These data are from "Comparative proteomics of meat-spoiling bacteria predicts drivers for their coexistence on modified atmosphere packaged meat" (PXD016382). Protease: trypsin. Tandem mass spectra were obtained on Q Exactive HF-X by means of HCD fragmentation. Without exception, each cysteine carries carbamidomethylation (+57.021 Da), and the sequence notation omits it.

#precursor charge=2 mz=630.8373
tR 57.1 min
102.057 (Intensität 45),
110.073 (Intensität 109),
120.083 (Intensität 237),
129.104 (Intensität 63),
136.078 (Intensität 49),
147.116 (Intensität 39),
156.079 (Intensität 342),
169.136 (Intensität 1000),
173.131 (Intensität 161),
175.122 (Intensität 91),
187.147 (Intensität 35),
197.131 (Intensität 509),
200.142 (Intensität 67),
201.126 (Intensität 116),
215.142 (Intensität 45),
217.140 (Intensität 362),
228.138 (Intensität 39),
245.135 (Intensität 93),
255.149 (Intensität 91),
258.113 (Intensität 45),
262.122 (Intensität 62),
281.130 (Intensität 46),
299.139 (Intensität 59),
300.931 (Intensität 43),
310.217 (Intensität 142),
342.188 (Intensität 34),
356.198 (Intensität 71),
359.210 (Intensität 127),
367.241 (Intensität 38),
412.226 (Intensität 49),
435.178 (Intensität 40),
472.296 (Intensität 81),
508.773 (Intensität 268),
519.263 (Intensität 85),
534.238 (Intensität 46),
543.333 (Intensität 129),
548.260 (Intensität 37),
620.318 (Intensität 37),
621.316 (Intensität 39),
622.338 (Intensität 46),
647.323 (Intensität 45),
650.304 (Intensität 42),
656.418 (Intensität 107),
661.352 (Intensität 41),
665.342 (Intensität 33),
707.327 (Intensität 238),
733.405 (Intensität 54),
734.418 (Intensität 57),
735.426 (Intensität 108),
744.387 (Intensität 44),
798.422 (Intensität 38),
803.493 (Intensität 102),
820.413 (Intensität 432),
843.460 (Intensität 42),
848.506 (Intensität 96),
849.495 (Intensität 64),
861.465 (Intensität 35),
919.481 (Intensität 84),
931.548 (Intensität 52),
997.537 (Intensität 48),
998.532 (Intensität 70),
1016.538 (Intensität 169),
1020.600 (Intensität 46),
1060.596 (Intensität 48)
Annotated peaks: 156.079: y1 | 255.149: y2 | 356.198: y3 | 519.263: y4 | 650.304: y5 | 707.327: y6 | 820.413: y7 | 919.481: y8 | 1016.538: y9 | 508.773: y9++ | 245.135: b2 | 342.188: b3 | 998.532: y9-H2O | 217.140: a2 | 310.217: internal PVL | 367.241: internal PVLG | 110.073: Imm-H | 136.078: Imm-Y
Candidate: LMPVLGMYTVH
ID confidence: very high, 99%
Other contenders: none in contention
Formula: C58H93N13O14S2
Bond coverage: 9 of 10